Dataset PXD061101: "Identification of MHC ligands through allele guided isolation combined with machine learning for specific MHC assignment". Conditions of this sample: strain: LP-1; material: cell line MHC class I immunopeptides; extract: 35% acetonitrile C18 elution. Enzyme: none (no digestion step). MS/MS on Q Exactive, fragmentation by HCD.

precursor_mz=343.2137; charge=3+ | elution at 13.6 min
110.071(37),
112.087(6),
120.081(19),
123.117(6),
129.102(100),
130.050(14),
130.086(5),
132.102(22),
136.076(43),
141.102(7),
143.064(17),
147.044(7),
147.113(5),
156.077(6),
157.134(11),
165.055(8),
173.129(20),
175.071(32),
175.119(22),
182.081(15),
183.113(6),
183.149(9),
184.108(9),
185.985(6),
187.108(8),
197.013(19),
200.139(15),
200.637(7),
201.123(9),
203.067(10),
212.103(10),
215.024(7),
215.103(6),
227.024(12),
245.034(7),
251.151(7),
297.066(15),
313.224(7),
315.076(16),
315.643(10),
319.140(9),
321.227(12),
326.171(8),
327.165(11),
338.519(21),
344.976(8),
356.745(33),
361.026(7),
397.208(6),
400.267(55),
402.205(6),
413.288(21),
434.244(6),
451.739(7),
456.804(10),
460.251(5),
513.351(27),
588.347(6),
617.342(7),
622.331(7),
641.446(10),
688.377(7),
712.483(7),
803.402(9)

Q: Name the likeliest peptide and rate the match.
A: DSLAKIPKR - secure, 99%

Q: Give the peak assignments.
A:
ion	m/z
imm. R-17	112.087
a_2	175.071
y_1	175.119
y_3^2	200.637
b_2	203.067
int(LAK)	313.224
y_5^2	321.227
y_6^2	356.745
y_3	400.267
y_7^2	413.288
y_8^2	456.804
y_4	513.351
y_5	641.446
y_6	712.483

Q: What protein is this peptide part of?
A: Histone deacetylase 8 (HDAC8, Q9BY41), residues 29 to 37.

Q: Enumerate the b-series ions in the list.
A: b2.

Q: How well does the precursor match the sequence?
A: Calculation gives m/z 343.2135, hence an error of +0.7 ppm.

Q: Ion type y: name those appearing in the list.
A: y1, y3, y4, y5, y6, y7 and y8.